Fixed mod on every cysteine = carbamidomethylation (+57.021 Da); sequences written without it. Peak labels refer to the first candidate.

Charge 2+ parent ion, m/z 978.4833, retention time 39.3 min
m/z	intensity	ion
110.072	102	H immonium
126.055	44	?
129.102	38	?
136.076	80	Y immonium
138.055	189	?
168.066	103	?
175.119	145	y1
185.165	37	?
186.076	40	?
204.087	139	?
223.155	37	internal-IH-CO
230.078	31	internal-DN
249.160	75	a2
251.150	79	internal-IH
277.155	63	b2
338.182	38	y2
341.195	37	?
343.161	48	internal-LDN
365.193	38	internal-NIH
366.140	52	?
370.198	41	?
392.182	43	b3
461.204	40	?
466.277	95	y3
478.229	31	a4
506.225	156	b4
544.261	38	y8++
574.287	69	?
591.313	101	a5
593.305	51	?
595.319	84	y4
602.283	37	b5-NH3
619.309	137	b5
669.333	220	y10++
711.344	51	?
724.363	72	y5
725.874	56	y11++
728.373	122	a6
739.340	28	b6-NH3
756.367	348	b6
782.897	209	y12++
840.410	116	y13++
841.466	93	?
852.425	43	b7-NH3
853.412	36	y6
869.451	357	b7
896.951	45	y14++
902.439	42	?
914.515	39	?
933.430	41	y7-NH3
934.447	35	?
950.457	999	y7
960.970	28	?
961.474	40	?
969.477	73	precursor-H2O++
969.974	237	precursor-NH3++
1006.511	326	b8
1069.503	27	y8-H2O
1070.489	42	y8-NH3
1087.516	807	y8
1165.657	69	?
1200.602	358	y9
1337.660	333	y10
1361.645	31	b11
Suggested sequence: YLDNIHLHPEEEKYR
Confidence in the match: high
Modifications: none
Precursor error: -0.9 ppm
Share of listed intensity explained: 83%
Bonds covered: 14 of 14
Residues the ladder does not order: none

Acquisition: The sample derives from Homo sapiens. Experimental condition: material: kidney tissue; method: LC-MS/MS, Q Exactive HF. Protein digestion was performed with trypsin. The experiment used HCD for fragmentation.